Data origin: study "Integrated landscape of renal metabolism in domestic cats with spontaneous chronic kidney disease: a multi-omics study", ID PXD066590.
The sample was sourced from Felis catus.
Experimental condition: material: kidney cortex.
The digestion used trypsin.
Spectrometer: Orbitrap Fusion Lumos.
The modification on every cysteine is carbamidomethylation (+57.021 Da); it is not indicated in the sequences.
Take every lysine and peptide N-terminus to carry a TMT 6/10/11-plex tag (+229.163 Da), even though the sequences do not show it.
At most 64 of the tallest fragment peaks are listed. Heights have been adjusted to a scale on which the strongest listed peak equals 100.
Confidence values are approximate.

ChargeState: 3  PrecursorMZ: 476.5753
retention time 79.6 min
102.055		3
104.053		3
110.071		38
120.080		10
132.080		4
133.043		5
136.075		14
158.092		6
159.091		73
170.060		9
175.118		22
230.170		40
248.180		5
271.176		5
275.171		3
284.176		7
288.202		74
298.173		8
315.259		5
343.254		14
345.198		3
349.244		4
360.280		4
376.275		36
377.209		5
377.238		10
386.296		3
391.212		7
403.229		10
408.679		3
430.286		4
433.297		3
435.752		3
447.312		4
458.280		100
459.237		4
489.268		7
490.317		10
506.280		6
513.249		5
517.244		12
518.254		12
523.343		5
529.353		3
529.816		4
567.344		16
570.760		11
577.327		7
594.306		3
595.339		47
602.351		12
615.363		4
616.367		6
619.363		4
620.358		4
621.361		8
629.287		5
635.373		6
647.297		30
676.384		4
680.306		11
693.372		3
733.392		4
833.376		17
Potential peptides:
* LDHWEDDLR (prob. 0.99)
Mods: only the fixed ones
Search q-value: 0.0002
Measured neutral mass: 1426.704 Da
Residues whose order the peaks leave open: none
Fragment ions:
458.280  b_2
288.202  y_2
159.091  W immonium
595.339  b_3
230.170  tag ion
110.071  H immonium
647.297  y_5
175.118  y_1
833.376  y_6
567.344  a_3
343.254  b_1
518.254  y_4
570.760  b_7^2
403.229  y_3
298.173  b_3^2
577.327  b_3-H2O
391.212  b_4^2
158.092  y_1-NH3
315.259  a_1
629.287  y_5-H2O
271.176  y_2-NH3
513.249  b_6^2
430.286  a_2
408.679  y_6-NH3^2
102.055  E immonium